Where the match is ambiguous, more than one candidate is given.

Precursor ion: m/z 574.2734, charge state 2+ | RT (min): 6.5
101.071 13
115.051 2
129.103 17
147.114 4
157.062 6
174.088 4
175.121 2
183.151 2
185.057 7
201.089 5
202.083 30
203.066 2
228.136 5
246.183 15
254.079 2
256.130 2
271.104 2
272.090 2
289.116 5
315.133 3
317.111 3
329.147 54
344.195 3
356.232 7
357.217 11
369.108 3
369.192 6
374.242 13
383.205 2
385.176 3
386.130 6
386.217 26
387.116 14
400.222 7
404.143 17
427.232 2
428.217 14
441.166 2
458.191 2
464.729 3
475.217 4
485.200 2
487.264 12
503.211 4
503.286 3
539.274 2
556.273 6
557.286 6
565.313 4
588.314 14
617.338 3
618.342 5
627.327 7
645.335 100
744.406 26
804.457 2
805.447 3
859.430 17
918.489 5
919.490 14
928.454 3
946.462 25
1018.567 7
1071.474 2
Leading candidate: SNSDVGTTPGGR
Chance of being right: 0.99
Alternative assignments: nothing close
Mods: none | Monoisotopic mass: 1146.5265 Da | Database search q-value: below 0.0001 | Precursor neutral mass: 1146.532 Da
Annotation:
101.071 13 n/a
115.051 2 internal GG
129.103 17 n/a
147.114 4 n/a
157.062 6 n/a
174.088 4 a(2)
175.121 2 y(1)
183.151 2 n/a
185.057 7 b(2)-NH3
201.089 5 n/a
202.083 30 b(2)
203.066 2 internal SD
228.136 5 n/a
246.183 15 n/a
254.079 2 n/a
256.130 2 internal TPG
271.104 2 b(3)-H2O
272.090 2 b(3)-NH3
289.116 5 b(3)
315.133 3 n/a
317.111 3 internal NSD
329.147 54 n/a
344.195 3 n/a
356.232 7 n/a
357.217 11 n/a
369.108 3 n/a
369.192 6 y(4)-NH3
374.242 13 n/a
383.205 2 n/a
385.176 3 n/a
386.130 6 b(4)-H2O
386.217 26 y(4)
387.116 14 b(4)-NH3
400.222 7 n/a
404.143 17 b(4)
427.232 2 n/a
428.217 14 n/a
441.166 2 n/a
458.191 2 n/a
464.729 3 y(10)-H2O 2+
475.217 4 a(5)
485.200 2 b(5)-H2O
487.264 12 y(5)
503.211 4 b(5)
503.286 3 n/a
539.274 2 n/a
556.273 6 n/a
557.286 6 n/a
565.313 4 n/a
588.314 14 y(6)
617.338 3 n/a
618.342 5 n/a
627.327 7 y(7)-H2O
645.335 100 y(7)
744.406 26 y(8)
804.457 2 n/a
805.447 3 n/a
859.430 17 y(9)
918.489 5 n/a
919.490 14 n/a
928.454 3 y(10)-H2O
946.462 25 y(10)
1018.567 7 n/a
1071.474 2 n/a

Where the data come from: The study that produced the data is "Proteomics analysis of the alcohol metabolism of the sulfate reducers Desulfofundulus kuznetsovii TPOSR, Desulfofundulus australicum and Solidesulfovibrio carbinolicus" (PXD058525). The sample: material: cells; genotype: wild type; treatment: electron donor: ethanol; dose: 20 mM; medium: sulfate basal medium with cobalt and vitamin B12; time: mid-exponential phase. The digestion used trypsin. The peptide ions were fragmented by HCD; the mass spectrometer was Orbitrap Exploris 480.